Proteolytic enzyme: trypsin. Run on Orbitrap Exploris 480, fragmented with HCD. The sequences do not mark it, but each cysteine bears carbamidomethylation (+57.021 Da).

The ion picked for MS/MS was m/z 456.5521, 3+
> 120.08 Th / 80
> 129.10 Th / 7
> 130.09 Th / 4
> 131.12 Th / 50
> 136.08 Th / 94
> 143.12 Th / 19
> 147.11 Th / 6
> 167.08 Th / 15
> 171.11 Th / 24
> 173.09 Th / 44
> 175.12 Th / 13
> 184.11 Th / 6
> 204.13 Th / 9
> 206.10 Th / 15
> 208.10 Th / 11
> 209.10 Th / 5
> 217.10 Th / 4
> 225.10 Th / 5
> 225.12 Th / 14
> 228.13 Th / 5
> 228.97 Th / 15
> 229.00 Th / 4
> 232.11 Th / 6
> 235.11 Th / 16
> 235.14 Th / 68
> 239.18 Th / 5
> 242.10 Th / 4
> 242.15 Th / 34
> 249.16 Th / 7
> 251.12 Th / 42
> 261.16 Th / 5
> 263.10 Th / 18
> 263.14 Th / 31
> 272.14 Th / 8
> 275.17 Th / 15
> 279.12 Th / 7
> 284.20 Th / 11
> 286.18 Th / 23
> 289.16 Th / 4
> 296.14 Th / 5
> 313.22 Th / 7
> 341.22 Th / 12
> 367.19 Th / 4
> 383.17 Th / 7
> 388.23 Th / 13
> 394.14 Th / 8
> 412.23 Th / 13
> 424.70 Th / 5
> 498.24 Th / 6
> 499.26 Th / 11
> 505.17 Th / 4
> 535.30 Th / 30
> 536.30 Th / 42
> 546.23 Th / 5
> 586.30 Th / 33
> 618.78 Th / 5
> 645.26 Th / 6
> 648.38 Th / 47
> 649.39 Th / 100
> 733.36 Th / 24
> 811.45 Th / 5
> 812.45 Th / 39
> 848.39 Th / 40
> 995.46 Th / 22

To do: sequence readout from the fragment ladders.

The precursor has m/z 456.5521 and charge 3+, which gives a neutral mass of 1366.634 Da.

For the y series, read from the C-terminus and start from water plus a proton (19.018):
y1 147.11: +128.09 = K
y2 204.13: +57.02 = G
y3 275.17: +71.04 = A
y4 412.23: +137.06 = H
y5 499.26: +87.03 = S
y6 586.30: +87.04 = S
y7 733.36: +147.06 = F
y8 848.39: +115.03 = D
y9 995.46: +147.07 = F
The gap from the last y ion to the whole peptide (MH+) is 372.18, which corresponds to an unresolved gap

So far the sequence reads <372.18>FDFSSHAGK, with masses in place of the unread parts.

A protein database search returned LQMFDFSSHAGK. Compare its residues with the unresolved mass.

- LQM: calculated 372.183, observed 372.18
Total: 1366.634 Da calculated, 1366.634 Da from the precursor.

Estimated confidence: secure
Annotation: 147.11 [y1]; 204.13 [y2]; 275.17 [y3]; 412.23 [y4]; 499.26 [y5]; 586.30 [y6]; 733.36 [y7]; 367.19 [y7++]; 848.39 [y8]; 424.70 [y8++]; 995.46 [y9]; 498.24 [y9++]; 242.15 [b2]; 129.10 [y1-H2O]; 130.09 [y1-NH3]; 618.78 [y11-H2O++]; 225.12 [b2-NH3]; 296.14 [int SHA]; 383.17 [int SSHA]; 394.14 [int MFD]; 120.08 [F immonium]
Apparently also in the isolation window: VYLFVNR, 2+, precursor 455.76. Ions: 175.12 [y1]; 263.14 [b2]; 289.16 [y2]; 388.23 [y3]; 535.30 [y4]; 648.38 [y5]; 811.45 [y6]